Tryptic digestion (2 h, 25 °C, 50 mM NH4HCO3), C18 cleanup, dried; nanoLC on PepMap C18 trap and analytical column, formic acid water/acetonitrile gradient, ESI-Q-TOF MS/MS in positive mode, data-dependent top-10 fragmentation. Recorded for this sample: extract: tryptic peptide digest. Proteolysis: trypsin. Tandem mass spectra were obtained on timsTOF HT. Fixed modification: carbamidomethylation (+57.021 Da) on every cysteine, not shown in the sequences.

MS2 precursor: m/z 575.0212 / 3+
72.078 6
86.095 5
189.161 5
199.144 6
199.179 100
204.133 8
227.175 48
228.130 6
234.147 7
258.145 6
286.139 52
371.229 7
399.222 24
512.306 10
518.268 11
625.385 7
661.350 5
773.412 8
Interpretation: LLGDILIIVLAAHFSK, probability 90%
Modifications: none | Formula: C83H139N19O20 | Theoretical neutral mass: 1722.0444 Da | Mass error: -1.5 ppm | Intensity explained: 86% | Bonds covered: 6 of 15 | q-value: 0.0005 | Order not shown by the fragments: G3-D4, I7-A12, H13-F14, S15-K16
Ions assigned: 72.078 is imm. V; 86.095 is imm. L/I; 199.179 is a2; 227.175 is b2; 234.147 is y2; 286.139 is LGD internal; 371.229 is a4; 399.222 is b4; 512.306 is b5; 518.268 is y4; 625.385 is b6